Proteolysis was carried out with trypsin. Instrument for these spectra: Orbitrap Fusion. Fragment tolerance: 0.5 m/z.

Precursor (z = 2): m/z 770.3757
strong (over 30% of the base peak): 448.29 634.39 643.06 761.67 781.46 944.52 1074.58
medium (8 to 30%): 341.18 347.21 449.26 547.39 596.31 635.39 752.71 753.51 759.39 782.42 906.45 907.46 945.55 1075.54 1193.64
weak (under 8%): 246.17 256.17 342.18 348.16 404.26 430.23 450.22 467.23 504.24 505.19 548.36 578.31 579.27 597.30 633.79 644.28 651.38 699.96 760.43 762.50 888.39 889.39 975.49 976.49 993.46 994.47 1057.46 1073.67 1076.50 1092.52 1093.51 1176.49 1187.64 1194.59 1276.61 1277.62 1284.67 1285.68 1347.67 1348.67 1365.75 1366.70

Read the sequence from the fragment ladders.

From precursor m/z 770.3757 and charge 2+, the neutral mass comes to 1538.737 Da.

y series, read from the C-terminus, starting from water plus a proton (19.018):
y2 246.17: +227.15 = possibly A + R, or K/Q + V, or L/I + N
y3 347.21: +101.04 = T
y4 448.29: +101.08 = T
y5 547.39: +99.10 = V
y6 634.39: +87.00 = S
y7 781.46: +147.07 = F
y8 944.52: +163.06 = Y
y9 1073.67: +129.15 = E
y11 1284.67: +211.00 = possibly N + P
Mass difference, last y ion to MH+: 255.07 = possibly R + V

The b ladder begins at 1.007 (a proton) and is read from the N-terminus:
b2 256.17: +255.16 = possibly R + V
b4 467.23: +211.06 = possibly N + P
b5 596.31: +129.08 = E
b6 759.39: +163.08 = Y
b7 906.45: +147.06 = F
b8 993.46: +87.01 = S
b9 1092.52: +99.06 = V
b10 1193.64: +101.12 = T
b12 1365.75: +172.11 = possibly A + T, or D + G
Step from the final b ion to the whole peptide (MH+ - H2O): 155.98 = R

The complement of y 246.17 lies 71.17 from b 1365.75: A

What the steps support is <255.16><211.06>EYFSVTTAR; they leave the rest open.

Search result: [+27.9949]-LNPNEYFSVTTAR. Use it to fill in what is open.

255.16: [+27.9949]-LN, 255.122 by calculation
211.06: PN, 211.096 by calculation
Whole peptide: calculated 1538.737 Da, measured 1538.737.

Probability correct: 85%
Assignments: {"246.17": "y2", "256.17": "b2", "347.21": "y3", "448.29": "y4", "467.23": "b4", "547.39": "y5", "548.36": "y5 M+1", "578.31": "b5-H2O", "596.31": "b5", "597.30": "b5 M+1", "634.39": "y6", "635.39": "y6 M+1", "643.06": "y11^2", "699.96": "y12^2", "759.39": "b6", "760.43": "b6 M+1", "761.67": "prec-H2O^2", "781.46": "y7", "782.42": "y7 M+1", "888.39": "b7-H2O", "889.39": "b7-NH3", "906.45": "b7", "907.46": "b7 M+1", "944.52": "y8", "945.55": "y8 M+1", "975.49": "b8-H2O", "993.46": "b8", "994.47": "b8 M+1", "1073.67": "y9", "1074.58": "b9-H2O", "1092.52": "b9", "1093.51": "b9 M+1", "1193.64": "b10", "1194.59": "b10 M+1", "1276.61": "b11-H2O", "1284.67": "y11", "1285.68": "y11 M+1", "1347.67": "b12-H2O", "1365.75": "b12"}